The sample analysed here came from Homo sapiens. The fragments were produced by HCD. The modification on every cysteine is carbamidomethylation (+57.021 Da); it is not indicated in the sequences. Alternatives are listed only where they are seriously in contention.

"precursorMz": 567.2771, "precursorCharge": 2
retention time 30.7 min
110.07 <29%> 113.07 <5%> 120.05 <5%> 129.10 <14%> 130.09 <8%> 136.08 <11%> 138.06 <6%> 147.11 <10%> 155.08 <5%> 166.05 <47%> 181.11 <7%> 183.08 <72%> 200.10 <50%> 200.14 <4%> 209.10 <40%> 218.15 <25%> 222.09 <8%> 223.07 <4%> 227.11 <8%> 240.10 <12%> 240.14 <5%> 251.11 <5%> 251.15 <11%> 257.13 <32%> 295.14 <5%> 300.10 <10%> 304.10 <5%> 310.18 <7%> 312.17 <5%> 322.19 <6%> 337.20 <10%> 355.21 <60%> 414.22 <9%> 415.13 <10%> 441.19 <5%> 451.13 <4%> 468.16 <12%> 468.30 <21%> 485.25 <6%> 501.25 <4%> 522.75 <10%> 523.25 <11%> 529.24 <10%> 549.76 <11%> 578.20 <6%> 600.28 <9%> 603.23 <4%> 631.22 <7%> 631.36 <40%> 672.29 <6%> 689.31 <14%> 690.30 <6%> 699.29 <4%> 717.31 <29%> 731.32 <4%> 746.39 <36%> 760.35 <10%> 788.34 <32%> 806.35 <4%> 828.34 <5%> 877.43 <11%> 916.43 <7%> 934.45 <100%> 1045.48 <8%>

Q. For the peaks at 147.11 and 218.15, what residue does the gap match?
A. The separation is 71.04, consistent with alanine (A) at residue mass 71.04.

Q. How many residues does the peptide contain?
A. 10 residues long.

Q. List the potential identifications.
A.
* AQGMDYLHAK | high

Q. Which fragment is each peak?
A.
934.45	y8
183.08	b2-NH3
355.21	y3
200.10	b2
209.10	HA internal
631.36	y5
746.39	y6
257.13	b3
110.07	H immonium
218.15	y2
468.30	y4
129.10	y1-H2O
240.10	b3-NH3
251.15	LH internal
136.08	Y immonium
523.25	y9-NH3++
877.43	y7
337.20	y3-H2O
522.75	y9-H2O++
529.24	DYLH internal
147.11	y1
1045.48	y9-NH3
130.09	y1-NH3
181.11	HA-CO internal
322.19	LHA internal
485.25	YLHA internal
304.10	GMD internal
200.14	y2-H2O

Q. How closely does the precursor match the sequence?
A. Theory gives m/z 567.2740; the error is then +5.4 ppm.

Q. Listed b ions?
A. b2 and b3.